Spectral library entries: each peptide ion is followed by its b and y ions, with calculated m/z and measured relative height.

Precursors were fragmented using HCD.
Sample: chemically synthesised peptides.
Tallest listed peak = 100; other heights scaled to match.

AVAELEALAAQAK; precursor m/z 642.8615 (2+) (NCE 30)
1114.610(64) [y11] | 1043.573(31) [y10] | 914.531(64) [y9] | 868.477(4) [b9]
801.446(100) [y8] | 797.440(5) [b8] | 684.356(11) [b7] | 672.404(72) [y7]
613.319(10) [b6] | 601.367(43) [y6] | 488.283(52) [y5] | 484.277(14) [b5]
457.769(6) [y9²⁺] | 417.246(38) [y4] | 371.193(37) [b4] | 346.208(17) [y3]
242.150(48) [b3] | 218.150(11) [y2] | 171.113(76) [b2] | 147.113(5) [y1]

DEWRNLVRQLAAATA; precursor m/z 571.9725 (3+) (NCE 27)
812.931(27) [b14²⁺] | 799.942(1) [y14²⁺] | 762.408(100) [b13²⁺] | 726.889(50) [b12²⁺]
691.370(19) [b11²⁺] | 655.852(4) [b10²⁺] | 599.310(2) [b9²⁺] | 262.140(1) [y3]
191.103(21) [y2]

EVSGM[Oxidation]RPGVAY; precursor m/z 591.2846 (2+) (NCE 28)
1000.488(8) [b10] | 953.451(100) [y9] | 929.451(17) [b9] | 866.419(21) [y8]
830.383(2) [b8] | 809.397(7) [y7] | 676.308(7) [b6] | 662.362(15) [y6]
526.763(3) [y10²⁺] | 506.261(16) [y5] | 500.748(6) [b10²⁺] | 477.229(16) [y9²⁺]
465.229(5) [b9²⁺] | 433.713(3) [y8²⁺] | 415.695(1) [b8²⁺] | 316.150(3) [b3]
253.118(61) [y2] | 229.118(30) [b2] | 182.081(69) [y1]

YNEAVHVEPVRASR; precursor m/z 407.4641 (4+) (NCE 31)
913.521(2) [y8] | 814.453(3) [y7] | 685.410(5) [y6] | 675.368(5) [y12²⁺]
610.847(34) [y11²⁺] | 575.328(35) [y10²⁺] | 525.794(100) [y9²⁺] | 488.595(10) [y13³⁺]
457.264(70) [y8²⁺] | 450.581(7) [y12³⁺] | 407.730(30) [y7²⁺] | 407.567(12) [y11³⁺]
407.156(1) [b3] | 383.888(15) [y10³⁺] | 350.865(62) [y9³⁺] | 343.209(37) [y6²⁺]
333.188(4) [y3] | 278.114(6) [b2] | 262.151(1) [y2] | 175.119(5) [y1]

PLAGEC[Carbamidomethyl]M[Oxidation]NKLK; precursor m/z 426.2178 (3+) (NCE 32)
1066.502(12) [y9] | 995.465(35) [y8] | 938.443(12) [y7] | 889.354(4) [b8]
809.401(39) [y6] | 775.311(4) [b7] | 649.370(23) [y5] | 628.276(10) [b6]
590.297(29) [y10²⁺] | 565.770(5) [b10²⁺] | 533.755(98) [y9²⁺] | 502.335(36) [y4]
498.236(73) [y8²⁺] | 469.725(11) [y7²⁺] | 468.245(31) [b5] | 405.204(30) [y6²⁺]
388.292(22) [y3] | 339.203(29) [b4] | 325.189(2) [y5²⁺] | 282.181(20) [b3]
260.197(49) [y2] | 211.144(78) [b2] | 147.113(100) [y1]

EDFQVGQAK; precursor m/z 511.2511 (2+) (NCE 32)
892.452(6) [y8] | 777.425(20) [y7] | 630.357(24) [y6] | 520.204(2) [b4]
502.298(81) [y5] | 403.230(100) [y4] | 392.145(4) [b3] | 389.216(2) [y7²⁺]
346.208(7) [y3] | 315.682(1) [y6²⁺] | 245.077(22) [b2] | 218.150(31) [y2]
147.113(14) [y1]